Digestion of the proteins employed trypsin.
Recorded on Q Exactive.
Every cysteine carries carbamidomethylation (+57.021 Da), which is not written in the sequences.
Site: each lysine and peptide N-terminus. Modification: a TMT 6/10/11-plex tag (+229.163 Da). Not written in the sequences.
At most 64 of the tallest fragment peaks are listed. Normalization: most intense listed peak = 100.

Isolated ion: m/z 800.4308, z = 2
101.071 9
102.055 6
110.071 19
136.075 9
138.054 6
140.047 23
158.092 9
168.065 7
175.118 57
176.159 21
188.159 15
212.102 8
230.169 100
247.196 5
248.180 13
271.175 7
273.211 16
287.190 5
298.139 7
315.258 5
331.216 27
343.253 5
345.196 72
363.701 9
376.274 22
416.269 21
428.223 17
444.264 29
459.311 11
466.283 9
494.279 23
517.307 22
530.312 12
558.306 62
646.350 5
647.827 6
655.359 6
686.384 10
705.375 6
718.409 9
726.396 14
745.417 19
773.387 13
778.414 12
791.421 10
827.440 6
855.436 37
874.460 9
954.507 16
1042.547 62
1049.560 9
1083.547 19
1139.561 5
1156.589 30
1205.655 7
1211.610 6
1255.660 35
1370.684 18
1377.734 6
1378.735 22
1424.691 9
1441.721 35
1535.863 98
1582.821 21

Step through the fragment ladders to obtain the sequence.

The precursor's neutral mass is 1598.847 Da, given m/z 800.4308 and charge 2+.

Reading from the C-terminal end, the y series starts at water plus a proton (19.018):
y1 175.118: +156.100 = R
y(n) 517.307: +342.189 = perhaps R + W (order unknown)
y(n) 646.350: +129.043 = E
y(n) 745.417: +99.067 = V
y(n) 874.460: +129.043 = E
y(n) 1042.547: +168.087 = perhaps A + P (order unknown)
y(n) 1156.589: +114.042 = N
y(n) 1255.660: +99.071 = V
Taking the last y ion from MH+ leaves 344.19 = D with the terminal +229.16

From a start of one proton (1.007), the b ions read from the N-terminal end:
b1 345.196: +344.189 = D with the terminal +229.16
b2 444.264: +99.068 = V
b3 558.306: +114.042 = N
b4 655.359: +97.053 = P
b5 726.396: +71.037 = A
b6 855.436: +129.040 = E
b7 954.507: +99.071 = V
b8 1083.547: +129.040 = E
b9 1211.610: +128.063 = Q
What is left from the last b ion to MH+ less water: 370.23 = an unassigned stretch

Across the two ladders, b 1211.610 to the complement of y 175.118: 214.13 = perhaps L/I + T (order unknown)

What the steps support is DVNPAEVEQ(214.13 Da)R; they leave the rest open.

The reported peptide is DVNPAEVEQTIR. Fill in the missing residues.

214.13 = TI (calculated 214.132)
The peptide's calculated mass is 1598.847 Da.

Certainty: firm
Peak assignments: {"y1+": 175.12, "y4+": 517.31, "y5+": 646.35, "y6+": 745.42, "y7+": 874.46, "y9+": 1042.55, "y10+": 1156.59, "y11+": 1255.66, "b1+": 345.20, "b2+": 444.26, "b3+": 558.31, "b4+": 655.36, "b5+": 726.40, "b6+": 855.44, "b7+": 954.51, "b8+": 1083.55, "b9+": 1211.61, "y1-NH3+": 158.09, "y2-NH3+": 271.18, "y10-NH3+": 1139.56, "a2+": 416.27, "a3+": 530.31, "a6+": 827.44, "precursor-H2O++": 791.42, "int NP": 212.10, "int PAE": 298.14, "imm Q": 101.07, "imm E": 102.06, "tag ion": 230.17}